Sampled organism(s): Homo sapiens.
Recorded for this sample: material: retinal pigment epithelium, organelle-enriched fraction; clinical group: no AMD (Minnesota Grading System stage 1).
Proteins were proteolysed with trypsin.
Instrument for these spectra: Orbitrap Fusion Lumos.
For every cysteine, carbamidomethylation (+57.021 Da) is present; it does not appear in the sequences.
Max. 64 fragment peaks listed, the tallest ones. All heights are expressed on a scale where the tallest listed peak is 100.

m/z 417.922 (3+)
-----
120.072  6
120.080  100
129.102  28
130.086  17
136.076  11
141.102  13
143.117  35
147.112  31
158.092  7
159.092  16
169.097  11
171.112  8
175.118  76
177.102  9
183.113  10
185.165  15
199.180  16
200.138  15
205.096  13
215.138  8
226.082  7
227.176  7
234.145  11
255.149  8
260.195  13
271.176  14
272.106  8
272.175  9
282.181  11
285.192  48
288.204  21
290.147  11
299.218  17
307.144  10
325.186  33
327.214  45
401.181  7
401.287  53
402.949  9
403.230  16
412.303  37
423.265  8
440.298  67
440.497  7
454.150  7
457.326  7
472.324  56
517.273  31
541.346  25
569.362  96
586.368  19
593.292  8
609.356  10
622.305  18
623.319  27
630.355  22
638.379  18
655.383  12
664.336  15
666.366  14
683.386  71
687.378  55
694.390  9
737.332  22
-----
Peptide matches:
- RGLIENPALLR	0.99
Calculated mass: 1250.7459 Da
Backbone bonds with an ion: 7 of 10
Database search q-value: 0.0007
From protein: NADH dehydrogenase [ubiquinone] 1 beta subcomplex subunit 4 (NDUFB4, O95168)
Location: 57-67
Annotation: 158.092 y1-NH3; 175.118 y1; 271.176 y2-NH3; 282.181 int PAL; 285.192 y5 2+; 288.204 y2; 299.218 a3; 327.214 b3; 401.287 y3; 412.303 a4; 440.298 b4; 472.324 y4; 683.386 b6